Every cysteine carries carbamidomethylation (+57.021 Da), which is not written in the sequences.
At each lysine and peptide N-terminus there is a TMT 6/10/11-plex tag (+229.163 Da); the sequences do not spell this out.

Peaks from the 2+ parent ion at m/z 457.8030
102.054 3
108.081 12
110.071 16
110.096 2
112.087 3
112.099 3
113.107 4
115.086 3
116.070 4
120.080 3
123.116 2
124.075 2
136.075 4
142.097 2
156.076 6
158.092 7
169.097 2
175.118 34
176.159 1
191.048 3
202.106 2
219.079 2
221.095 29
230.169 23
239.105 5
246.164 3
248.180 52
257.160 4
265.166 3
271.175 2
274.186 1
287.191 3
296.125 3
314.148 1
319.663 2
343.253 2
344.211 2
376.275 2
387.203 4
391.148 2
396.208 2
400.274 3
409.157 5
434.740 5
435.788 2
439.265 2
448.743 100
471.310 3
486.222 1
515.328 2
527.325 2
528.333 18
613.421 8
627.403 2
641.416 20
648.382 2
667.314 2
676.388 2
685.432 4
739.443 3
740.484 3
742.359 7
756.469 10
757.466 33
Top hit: LGAGIVR
Confidence in the match: high
Elemental formula: C38[13C]4H76N11[15N]O10 | Error: +0.3 ppm | Share of listed intensity explained: 26% | Cleavages seen: 6 of 6 | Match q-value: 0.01 | Source protein: Pteridine reductase (NEMVEDRAFT_v1g203195, A7RWI1) | Protein's organism: Nematostella vectensis | Measured neutral mass: 913.591 Da
Fragment matches: y1+ +R 175.118, y2+ +V 274.186, y5+ +AGI 515.328, b1+ +L 343.253, b2+ +G 400.274, b3+ +A 471.310, b4+ +G 528.333, b5+ +I 641.416, b6+ +V 740.484, y1-NH3+ 158.092, y2-NH3+ 257.160, a5+ 613.421, R-NH3 immonium 112.087, tag ion 230.169

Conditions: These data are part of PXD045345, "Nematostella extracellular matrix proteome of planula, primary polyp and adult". Sample: Nematostella vectensis. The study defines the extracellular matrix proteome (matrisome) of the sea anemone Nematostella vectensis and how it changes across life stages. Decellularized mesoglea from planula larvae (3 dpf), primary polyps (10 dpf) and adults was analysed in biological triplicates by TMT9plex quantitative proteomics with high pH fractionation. Recorded for this sample: material: decellularized mesoglea (extracellular matrix). Proteins were digested with trypsin. Mass spectrometer: Q Exactive.